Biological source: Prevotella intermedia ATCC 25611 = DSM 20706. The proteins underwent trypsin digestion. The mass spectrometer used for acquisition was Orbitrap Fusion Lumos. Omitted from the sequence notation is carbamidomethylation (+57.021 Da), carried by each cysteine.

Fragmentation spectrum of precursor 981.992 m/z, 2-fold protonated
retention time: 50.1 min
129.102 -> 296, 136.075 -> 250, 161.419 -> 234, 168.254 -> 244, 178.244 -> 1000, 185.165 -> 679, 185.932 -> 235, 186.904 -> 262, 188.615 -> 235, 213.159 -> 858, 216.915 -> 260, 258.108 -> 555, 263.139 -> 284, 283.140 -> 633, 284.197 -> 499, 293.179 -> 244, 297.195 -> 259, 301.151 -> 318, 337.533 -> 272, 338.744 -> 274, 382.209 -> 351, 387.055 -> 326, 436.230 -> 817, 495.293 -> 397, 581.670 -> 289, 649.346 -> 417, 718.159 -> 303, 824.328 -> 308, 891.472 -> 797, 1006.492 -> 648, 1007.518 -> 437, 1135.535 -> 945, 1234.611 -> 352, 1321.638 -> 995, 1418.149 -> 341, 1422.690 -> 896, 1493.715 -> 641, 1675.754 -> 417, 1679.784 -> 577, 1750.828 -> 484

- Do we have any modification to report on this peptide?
  None to report.

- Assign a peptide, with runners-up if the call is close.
  VIAADATSVEDLENVFNR (99%)

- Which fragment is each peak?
    436.230 y3 +FNR
  649.346 y5 +NV
  891.472 y7 +LE
  1006.492 y8 +D
  1135.535 y9 +E
  1234.611 y10 +V
  1321.638 y11 +S
  1422.690 y12 +T
  1493.715 y13 +A
  1679.784 y15 +AD
  1750.828 y16 +A
  213.159 b2 +VI
  284.197 b3 +A
  185.165 a2
  258.108 int. AAD

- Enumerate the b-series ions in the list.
  b2 and b3.